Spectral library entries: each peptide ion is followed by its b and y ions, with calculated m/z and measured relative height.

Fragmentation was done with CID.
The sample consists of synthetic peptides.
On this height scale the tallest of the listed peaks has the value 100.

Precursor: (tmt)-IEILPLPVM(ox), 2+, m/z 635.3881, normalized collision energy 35
1104.723   11 [b8]
908.602   100 [b6]
698.465   29 [b4]
685.395   3 [y6]
585.381   3 [b3]
572.311   25 [y5]
362.174   76 [y3]
265.122   2 [y2]

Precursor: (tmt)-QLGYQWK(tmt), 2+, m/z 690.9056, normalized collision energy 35
1023.582   100 [y6]
1005.536   22 [b6]
910.498   98 [y5]
853.477   26 [y4]
819.456   52 [b5]
562.355   67 [y2]
528.334   39 [b3]
471.313   50 [b2]
376.276   44 [y1]
358.229   78 [b1]

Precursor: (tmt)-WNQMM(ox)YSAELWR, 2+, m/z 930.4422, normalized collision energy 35
1444.635   33 [y11]
1386.602   67 [b9]
789.392   67 [b4]
761.394   33 [y6]
658.351   67 [b3]
474.282   100 [y3]

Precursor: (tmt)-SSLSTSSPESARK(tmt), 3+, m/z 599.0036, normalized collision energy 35
1191.653   1 [y9]
1105.557   9 [b9]
916.541   5 [y6]
879.462   11 [b7]
819.489   100 [y5]
792.430   5 [b6]
739.904   25 [y12++]
710.367   11 [b12++]
705.398   8 [b5]
696.388   11 [y11++]
690.446   10 [y4]
639.846   9 [y10++]
604.350   5 [b4]
545.806   19 [y8++]
532.377   11 [y2]
517.318   15 [b3]
502.290   8 [y7++]
458.774   14 [y6++]
404.234   10 [b2]
376.276   20 [y1]
345.727   36 [y4++]
317.202   4 [b1]
266.692   1 [y2++]
188.642   1 [y1++]

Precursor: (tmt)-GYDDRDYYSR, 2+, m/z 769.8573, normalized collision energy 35
1364.596   12 [b9]
974.433   44 [y7]
951.437   62 [b6]
859.406   44 [y6]
836.410   6 [b5]
703.305   25 [y5]
682.801   25 [b9++]
680.309   81 [b4]
626.765   6 [y9++]
588.278   100 [y4]
565.282   88 [b3]

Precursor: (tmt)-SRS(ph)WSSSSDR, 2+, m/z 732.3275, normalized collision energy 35
1289.536   100 [b9]
1174.509   6 [b8]
1147.453   2 [y9]
1000.445   2 [b6]
991.352   14 [y8]
913.413   2 [b5]
826.381   1 [b4]
824.353   29 [y7]
645.272   16 [b9++]
640.302   3 [b3]
638.274   18 [y6]
587.758   7 [b8++]
574.230   6 [y9++]
551.242   15 [y5]
544.242   5 [b7++]
496.179   5 [y8++]
473.303   22 [b2]
464.210   11 [y4]
412.680   3 [y7++]
377.178   3 [y3]
317.202   3 [b1]
290.146   5 [y2]

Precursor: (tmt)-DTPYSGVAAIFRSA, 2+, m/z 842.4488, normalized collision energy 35
1351.710   4 [b11]
1339.700   61 [y13]
1238.653   100 [y12]
1204.641   24 [b10]
1141.600   7 [y11]
1091.557   36 [b9]
1020.520   23 [b8]
978.537   21 [y10]
949.483   20 [b7]
891.505   19 [y9]
850.414   23 [b6]
834.483   6 [y8]
797.925   30 [b13++]
793.393   60 [b5]
754.409   60 [b12++]
735.415   30 [y7]
706.361   36 [b4]
670.354   87 [y13++]
664.378   13 [y6]
619.830   4 [y12++]
593.341   10 [y5]
571.304   4 [y11++]
543.298   4 [b3]
480.257   10 [y4]
446.245   33 [b2]
417.745   19 [y8++]
345.197   51 [b1]
333.188   3 [y3]

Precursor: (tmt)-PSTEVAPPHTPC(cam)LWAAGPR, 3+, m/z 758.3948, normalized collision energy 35
1459.726   2 [y13]
1362.674   5 [y12]
1265.621   4 [y11]
1246.663   2 [b10]
1145.615   2 [b9]
1128.562   16 [y10]
1050.033   6 [b18++]
1027.514   71 [y9]
1001.506   2 [b17++]
973.981   3 [y18++]
972.996   2 [b16++]
937.477   3 [b15++]
930.461   6 [y8]
911.504   6 [b7]
901.958   2 [b14++]
879.941   2 [y16++]
815.420   36 [y15++]
814.451   100 [b6]
808.919   3 [b13++]
770.431   4 [y7]
743.414   27 [b5]
730.367   82 [y13++]
681.840   8 [y12++]
672.361   6 [b11++]
657.347   6 [y6]
644.345   18 [b4]
633.314   8 [y11++]
623.835   62 [b10++]
573.311   17 [b9++]
564.785   6 [y10++]
515.303   3 [b3]
514.261   4 [y9++]
471.267   4 [y5]
414.255   1 [b2]
400.230   2 [y4]
329.193   1 [y3]

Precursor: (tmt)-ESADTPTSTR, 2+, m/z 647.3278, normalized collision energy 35
1119.537   3 [b9]
1018.489   2 [b8]
935.443   10 [y9]
931.457   5 [b7]
848.411   3 [y8]
777.374   2 [y7]
733.357   13 [b5]
662.347   72 [y6]
632.309   100 [b4]
561.299   7 [y5]
517.282   4 [b3]
464.246   1 [y4]
446.245   4 [b2]
359.213   7 [b1]
331.677   3 [y6++]

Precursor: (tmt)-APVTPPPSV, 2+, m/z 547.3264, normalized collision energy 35
695.429   3 [b5]
598.376   100 [b4]
597.324   6 [y6]
497.328   54 [b3]
496.277   95 [y5]
399.224   9 [y4]

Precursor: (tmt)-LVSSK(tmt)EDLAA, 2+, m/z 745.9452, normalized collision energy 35
1148.636   5 [y9]
1049.568   6 [y8]
962.536   2 [y7]
875.504   2 [y6]
701.421   32 [b9++]
665.903   26 [b8++]
616.387   1 [b4]
609.361   100 [b7++]
551.847   7 [b6++]
529.355   2 [b3]
487.326   3 [b5++]
442.323   4 [b2]
343.254   6 [b1]